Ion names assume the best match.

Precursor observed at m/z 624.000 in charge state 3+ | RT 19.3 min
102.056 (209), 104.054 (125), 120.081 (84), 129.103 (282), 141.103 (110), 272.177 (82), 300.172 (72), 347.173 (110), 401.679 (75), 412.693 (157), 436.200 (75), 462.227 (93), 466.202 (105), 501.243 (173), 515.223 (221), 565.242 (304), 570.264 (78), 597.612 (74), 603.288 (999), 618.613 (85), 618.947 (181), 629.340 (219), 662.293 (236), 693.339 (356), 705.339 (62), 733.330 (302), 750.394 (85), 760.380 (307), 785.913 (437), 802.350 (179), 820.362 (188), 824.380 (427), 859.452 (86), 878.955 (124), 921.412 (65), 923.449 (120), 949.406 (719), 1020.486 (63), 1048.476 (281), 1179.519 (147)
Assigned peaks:
y13^2+: 750.394
y14^2+: 785.913
y15^2+: 878.955
b2: 300.172
y1-H2O: 129.103
b14-H2O^2+: 760.380
a2: 272.177
immonium E: 102.056
Best candidate: LWAVGREEAQSRPGWK
Certainty: 60%
Probable second peptide in the scan: RQDDFASEVMKEM[+15.9949]NR [z=3] - y3 436.200, b4 515.223, y4 565.242, b5 662.293, y5 693.339, b6 733.330, b7 820.362, y6 824.380, y7 923.449, b8 949.406, b9 1048.476

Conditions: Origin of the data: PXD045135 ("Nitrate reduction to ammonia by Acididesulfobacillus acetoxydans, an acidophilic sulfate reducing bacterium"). Organism(s): Acididesulfobacillus acetoxydans. Recorded for this sample: strain: DSM 29876; material: cells; medium: anoxic basal medium with glycerol and yeast extract; time: mid-exponential phase; treatment: sulfate as electron acceptor (20 mM sulfate). Protein digestion was performed with trypsin. Spectra were acquired by HCD fragmentation; the instrument was Orbitrap Exploris 480.